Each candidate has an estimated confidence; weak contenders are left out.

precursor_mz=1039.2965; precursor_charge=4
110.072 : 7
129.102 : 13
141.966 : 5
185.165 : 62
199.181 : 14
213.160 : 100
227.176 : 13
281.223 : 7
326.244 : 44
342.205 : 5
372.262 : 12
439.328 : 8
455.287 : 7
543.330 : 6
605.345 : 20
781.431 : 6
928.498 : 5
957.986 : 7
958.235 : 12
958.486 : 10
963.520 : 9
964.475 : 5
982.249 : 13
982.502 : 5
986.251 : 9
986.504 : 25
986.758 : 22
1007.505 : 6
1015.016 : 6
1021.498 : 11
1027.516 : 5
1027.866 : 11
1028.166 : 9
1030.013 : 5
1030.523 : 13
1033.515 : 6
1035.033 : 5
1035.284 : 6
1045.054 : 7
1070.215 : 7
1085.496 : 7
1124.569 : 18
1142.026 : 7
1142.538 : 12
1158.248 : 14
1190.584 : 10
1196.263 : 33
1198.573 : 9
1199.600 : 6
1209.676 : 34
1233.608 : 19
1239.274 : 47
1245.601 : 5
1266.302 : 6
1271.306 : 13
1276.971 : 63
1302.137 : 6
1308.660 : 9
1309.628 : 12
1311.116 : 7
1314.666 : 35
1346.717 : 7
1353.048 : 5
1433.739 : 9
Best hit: VLILENTYQTTERDEFIYHELISHPALFTHGNPKK [99%]
Modified residues: none
Elemental formula: C190H289N49O56
Theoretical neutral mass: 4153.1273 Da
Error: +7.1 ppm
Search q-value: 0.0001
Observed mass: 4153.157 Da
Marked peaks: 372.26 [y_3]; 543.33 [y_5]; 781.43 [y_7]; 928.50 [y_8]; 1209.68 [y_11]; 605.35 [y_11++]; 1346.72 [y_12]; 963.52 [y_17++]; 1045.05 [y_18++]; 1027.52 [y_26+++]; 1070.22 [y_27+++]; 1124.57 [y_28+++]; 1158.25 [y_29+++]; 1196.26 [y_30+++]; 1239.27 [y_31+++]; 1276.97 [y_32+++]; 957.99 [y_32++++]; 1314.67 [y_33+++]; 986.25 [y_33++++]; 213.16 [b_2]; 326.24 [b_3]; 439.33 [b_4]; 1033.52 [b_17++]; 982.50 [b_24+++]; 129.10 [y_1-H2O]; 185.17 [a_2]; 1035.03 [p-NH3++++]; 199.18 [LI-CO internal]; 227.18 [LI internal]; 110.07 [Imm-H]; 958.24 [y_32++++ isotope]; 958.49 [y_32++++ 2nd isotope]; 986.50 [y_33++++ isotope]; 986.76 [y_33++++ 2nd isotope]; 1035.28 [p-NH3++++ isotope]

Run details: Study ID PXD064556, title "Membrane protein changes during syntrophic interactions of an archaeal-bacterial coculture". Organisms in this study: Nitratidesulfovibrio vulgaris str. Hildenborough and Methanococcus maripaludis S2. The sample: treatment: monoculture; material: whole cells; medium: CCMA medium, anaerobic, 37 °C; time: stationary phase. The protein sample was treated with trypsin for digestion. MS/MS on Orbitrap Exploris 480, fragmentation by HCD.